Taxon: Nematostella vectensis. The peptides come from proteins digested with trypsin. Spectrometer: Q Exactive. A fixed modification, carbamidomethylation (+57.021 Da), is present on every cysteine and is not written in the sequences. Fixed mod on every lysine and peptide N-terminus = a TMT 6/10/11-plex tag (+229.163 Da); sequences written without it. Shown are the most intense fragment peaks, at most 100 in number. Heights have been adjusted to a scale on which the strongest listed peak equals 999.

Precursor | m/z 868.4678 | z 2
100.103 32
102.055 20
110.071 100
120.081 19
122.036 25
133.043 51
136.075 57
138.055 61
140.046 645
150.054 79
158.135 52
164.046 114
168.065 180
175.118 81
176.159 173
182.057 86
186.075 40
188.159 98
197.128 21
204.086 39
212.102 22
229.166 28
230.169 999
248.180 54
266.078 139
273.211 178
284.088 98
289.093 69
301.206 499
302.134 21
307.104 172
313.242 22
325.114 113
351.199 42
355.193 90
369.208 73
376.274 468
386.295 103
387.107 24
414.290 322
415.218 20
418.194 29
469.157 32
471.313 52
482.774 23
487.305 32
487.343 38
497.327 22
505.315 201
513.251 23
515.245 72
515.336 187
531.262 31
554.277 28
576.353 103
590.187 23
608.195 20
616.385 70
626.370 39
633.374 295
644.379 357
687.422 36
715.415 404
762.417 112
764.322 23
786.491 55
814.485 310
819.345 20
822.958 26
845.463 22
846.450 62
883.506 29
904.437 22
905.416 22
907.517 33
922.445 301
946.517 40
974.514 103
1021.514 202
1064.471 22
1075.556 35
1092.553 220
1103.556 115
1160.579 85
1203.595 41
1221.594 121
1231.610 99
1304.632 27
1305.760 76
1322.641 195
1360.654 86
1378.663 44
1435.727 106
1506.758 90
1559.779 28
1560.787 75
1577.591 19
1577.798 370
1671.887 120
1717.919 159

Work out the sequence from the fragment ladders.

With a charge of 2+, the precursor at m/z 868.4678 amounts to 1734.921 Da as a neutral molecule.

y ladder, read from the C-terminal end, beginning with water plus a proton (19.018):
y1 376.274: +357.256 = K(+229.16)
y2 505.315: +129.041 = E
y3 576.353: +71.038 = A
y4 633.374: +57.021 = G
y5 762.417: +129.043 = E
y6 922.445: +160.028 = C(+57.02)
y7 1021.514: +99.069 = V
y8 1092.553: +71.039 = A
y9 1221.594: +129.041 = E
y10 1322.641: +101.047 = T
y11 1435.727: +113.086 = L/I
What is left from the last y ion to MH+: 300.20 = A with the terminal +229.16

With a proton (1.007) as the starting point, the b ladder from the N-terminus reads:
b1 301.206: +300.199 = A with the terminal +229.16
b2 414.290: +113.084 = L/I
b3 515.336: +101.046 = T
b4 644.379: +129.043 = E
b5 715.415: +71.036 = A
b6 814.485: +99.070 = V
b7 974.514: +160.029 = C(+57.02)
b8 1103.556: +129.042 = E
b9 1160.579: +57.023 = G
b10 1231.610: +71.031 = A
b11 1360.654: +129.044 = E
The gap from the last b ion to the whole peptide (MH+, less water) is 357.26, which corresponds to K(+229.16)

The matched sequence, ALTEAVCEGAEK, has a theoretical mass of 1734.923 Da. The mass differences alone cannot distinguish L from I.

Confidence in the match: confident, 99%
Assignments:
102.055 E immonium
133.043 C(cam) immonium
230.169 cleaved tag
273.211 a1
301.206 b1
302.134 int(TEA)
376.274 y1
386.295 a2
414.290 b2
415.218 int(LTEA)
487.305 y2-H2O
487.343 a3
497.327 b3-H2O
505.315 y2
515.336 b3
576.353 y3
616.385 a4
626.370 b4-H2O
633.374 y4
644.379 b4
687.422 a5
715.415 b5
762.417 y5
786.491 a6
814.485 b6
904.437 y6-H2O
905.416 y6-NH3
922.445 y6
946.517 a7
974.514 b7
1021.514 y7
1075.556 a8
1092.553 y8
1103.556 b8
1160.579 b9
1221.594 y9
1231.610 b10
1304.632 y10-H2O
1322.641 y10
1360.654 b11
1435.727 y11